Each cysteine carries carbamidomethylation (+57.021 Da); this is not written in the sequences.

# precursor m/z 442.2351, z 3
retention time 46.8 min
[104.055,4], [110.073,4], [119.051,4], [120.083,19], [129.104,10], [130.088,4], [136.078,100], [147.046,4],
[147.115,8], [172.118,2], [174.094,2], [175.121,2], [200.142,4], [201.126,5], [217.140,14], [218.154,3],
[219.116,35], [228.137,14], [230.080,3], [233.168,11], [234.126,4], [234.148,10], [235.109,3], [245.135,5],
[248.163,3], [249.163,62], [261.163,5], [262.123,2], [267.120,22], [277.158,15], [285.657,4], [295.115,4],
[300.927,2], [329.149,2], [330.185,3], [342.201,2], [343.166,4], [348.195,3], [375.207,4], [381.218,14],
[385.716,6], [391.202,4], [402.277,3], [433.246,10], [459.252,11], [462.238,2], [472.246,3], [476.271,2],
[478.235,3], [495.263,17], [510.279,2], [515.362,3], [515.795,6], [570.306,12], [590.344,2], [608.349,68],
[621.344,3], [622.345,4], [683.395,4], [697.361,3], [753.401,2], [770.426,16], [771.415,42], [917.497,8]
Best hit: YMLFSLHGQTK 99%
Modifications: none
Precursor mass error: +14.3 ppm
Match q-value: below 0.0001
Source protein: Capsular biosynthesis protein (CKN69_01935, A0A7Z8G6P2)
Location: 223-233
Taxon: Carnobacterium divergens
Observed mass: 1323.683 Da
Fragment assignments:
[104.055,4] (imm(M)), [110.073,4] (imm(H)), [119.051,4] (?), [120.083,19] (imm(F)), [129.104,10] (y1-H2O), [130.088,4] (y1-NH3), [136.078,100] (imm(Y)), [147.046,4] (?),
[147.115,8] (y1), [172.118,2] (?), [174.094,2] (?), [175.121,2] (?), [200.142,4] (?), [201.126,5] (?), [217.140,14] (?), [218.154,3] (?),
[219.116,35] (?), [228.137,14] (?), [230.080,3] (?), [233.168,11] (?), [234.126,4] (?), [234.148,10] (?), [235.109,3] (?), [245.135,5] (?),
[248.163,3] (y2), [249.163,62] (?), [261.163,5] (?), [262.123,2] (?), [267.120,22] (a2), [277.158,15] (?), [285.657,4] (y5(2+)), [295.115,4] (b2),
[300.927,2] (?), [329.149,2] (?), [330.185,3] (internal LFS-H2O), [342.201,2] (y6(2+)), [343.166,4] (?), [348.195,3] (internal LFS), [375.207,4] (?), [381.218,14] (?),
[385.716,6] (y7(2+)), [391.202,4] (?), [402.277,3] (?), [433.246,10] (y4), [459.252,11] (y8(2+)), [462.238,2] (?), [472.246,3] (?), [476.271,2] (?),
[478.235,3] (?), [495.263,17] (?), [510.279,2] (?), [515.362,3] (?), [515.795,6] (y9(2+)), [570.306,12] (y5), [590.344,2] (?), [608.349,68] (?),
[621.344,3] (?), [622.345,4] (?), [683.395,4] (y6), [697.361,3] (?), [753.401,2] (y7-NH3), [770.426,16] (y7), [771.415,42] (?), [917.497,8] (y8)
Another precursor seems to contribute: DLKDPQIIAIAK/3 at m/z 442.27, with 218.15: y2, 402.28: y4, 472.25: b4, 515.36: y5, 697.36: b6

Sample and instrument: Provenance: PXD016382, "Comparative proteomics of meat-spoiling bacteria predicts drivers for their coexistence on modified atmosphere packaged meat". Sample details: material: bacterial cells; medium: meat simulation medium; time: exponential growth phase. Digestion was done with trypsin. Setup: Q Exactive HF-X, HCD.